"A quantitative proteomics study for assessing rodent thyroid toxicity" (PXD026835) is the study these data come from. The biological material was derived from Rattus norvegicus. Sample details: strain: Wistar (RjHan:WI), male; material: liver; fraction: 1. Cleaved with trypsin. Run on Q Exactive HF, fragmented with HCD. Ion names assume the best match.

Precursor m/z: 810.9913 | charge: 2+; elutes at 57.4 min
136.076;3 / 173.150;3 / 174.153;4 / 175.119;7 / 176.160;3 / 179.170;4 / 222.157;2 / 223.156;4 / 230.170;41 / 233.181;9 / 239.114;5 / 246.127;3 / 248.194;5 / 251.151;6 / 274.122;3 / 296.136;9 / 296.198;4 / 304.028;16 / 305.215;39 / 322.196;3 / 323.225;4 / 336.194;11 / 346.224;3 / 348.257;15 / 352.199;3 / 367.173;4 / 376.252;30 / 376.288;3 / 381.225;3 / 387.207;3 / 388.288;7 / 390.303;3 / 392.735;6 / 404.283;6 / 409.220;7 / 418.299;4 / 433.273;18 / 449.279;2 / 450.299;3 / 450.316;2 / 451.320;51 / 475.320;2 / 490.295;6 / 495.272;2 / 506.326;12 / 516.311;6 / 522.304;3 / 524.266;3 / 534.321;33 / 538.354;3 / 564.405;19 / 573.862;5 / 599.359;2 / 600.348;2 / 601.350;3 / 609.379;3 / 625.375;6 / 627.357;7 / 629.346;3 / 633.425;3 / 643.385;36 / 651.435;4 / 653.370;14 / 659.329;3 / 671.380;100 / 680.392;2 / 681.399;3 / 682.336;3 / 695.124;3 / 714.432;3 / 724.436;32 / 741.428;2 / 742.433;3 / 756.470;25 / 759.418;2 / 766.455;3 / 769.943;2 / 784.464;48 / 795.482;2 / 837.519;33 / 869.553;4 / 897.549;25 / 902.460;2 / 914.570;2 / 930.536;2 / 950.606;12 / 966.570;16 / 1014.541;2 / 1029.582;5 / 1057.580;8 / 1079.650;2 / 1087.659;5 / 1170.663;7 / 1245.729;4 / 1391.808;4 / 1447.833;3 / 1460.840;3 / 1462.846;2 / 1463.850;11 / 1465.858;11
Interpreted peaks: y1+ = 451.320; y2+ = 564.405; y3+ = 724.436; y4+ = 837.519; y5+ = 950.606; y6+ = 1087.659; y8+ = 1245.729; b1+ = 376.252; b2+ = 433.273; b3+ = 534.321; b4+ = 671.380; b4++ = 336.194; b5+ = 784.464; b5++ = 392.735; b6+ = 897.549; b6++ = 449.279; b7+ = 1057.580; b8+ = 1170.663; b3-H2O+ = 516.311; b4-H2O+ = 653.370; b5-H2O+ = 766.455; a1+ = 348.257; a3+ = 506.326; a4+ = 643.385; a5+ = 756.470; a6+ = 869.553; a7+ = 1029.582; internal HI-CO = 223.156; internal TH = 239.114; internal LC[+57.0215]-CO = 246.127; internal HI = 251.151; internal LC[+57.0215] = 274.122; internal GTH = 296.136; internal THI = 352.199; internal ILC[+57.0215] = 387.207; internal GTHI = 409.220; internal HILC[+57.0215] = 524.266; cleaved tag = 305.215
Hits: {"[+304.2071]-AGTHILC[+57.0215]IK[+304.2071]": "very high"}
Modified residues: a TMTpro tag on the N-terminus, carbamidomethylation on C7 and a TMTpro tag on K9; Precursor error: +0.1 ppm; Backbone bonds with an ion: 8 of 8; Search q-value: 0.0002; Organism: Rattus norvegicus; Precursor neutral mass: 1619.968 Da